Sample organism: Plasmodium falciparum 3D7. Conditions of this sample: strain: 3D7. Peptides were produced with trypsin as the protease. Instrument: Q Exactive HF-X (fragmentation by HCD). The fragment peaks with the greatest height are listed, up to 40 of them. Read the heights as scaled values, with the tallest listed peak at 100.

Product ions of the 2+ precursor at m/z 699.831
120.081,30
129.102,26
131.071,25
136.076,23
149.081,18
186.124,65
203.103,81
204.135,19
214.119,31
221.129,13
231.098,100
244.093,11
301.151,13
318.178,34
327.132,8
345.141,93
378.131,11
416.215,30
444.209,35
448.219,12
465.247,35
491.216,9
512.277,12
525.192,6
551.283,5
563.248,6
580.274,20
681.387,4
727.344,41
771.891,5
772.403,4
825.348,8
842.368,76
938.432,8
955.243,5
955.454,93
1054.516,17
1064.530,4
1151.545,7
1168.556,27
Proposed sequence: TENVIDFDFNGK [almost certain, 99%]
Molecular formula: C62H91N15O22 | Calculated mass: 1397.6463 Da | Matched intensity: 88%
Fragment ions: 120.081 (immonium F) | 129.102 (y1-H2O) | 186.124 (y2-H2O) | 203.103 (a2) | 204.135 (y2) | 214.119 (NV internal) | 231.098 (b2) | 244.093 (EN internal) | 301.151 (y3-NH3) | 318.178 (y3) | 327.132 (b3-H2O) | 345.141 (b3) | 378.131 (DFD internal) | 416.215 (a4) | 444.209 (b4) | 448.219 (y4-NH3) | 465.247 (y4) | 491.216 (IDFD internal) | 563.248 (y5-NH3) | 580.274 (y5) | 727.344 (y6) | 825.348 (y7-NH3) | 842.368 (y7) | 938.432 (y8-NH3) | 955.454 (y8) | 1054.516 (y9) | 1151.545 (y10-NH3) | 1168.556 (y10)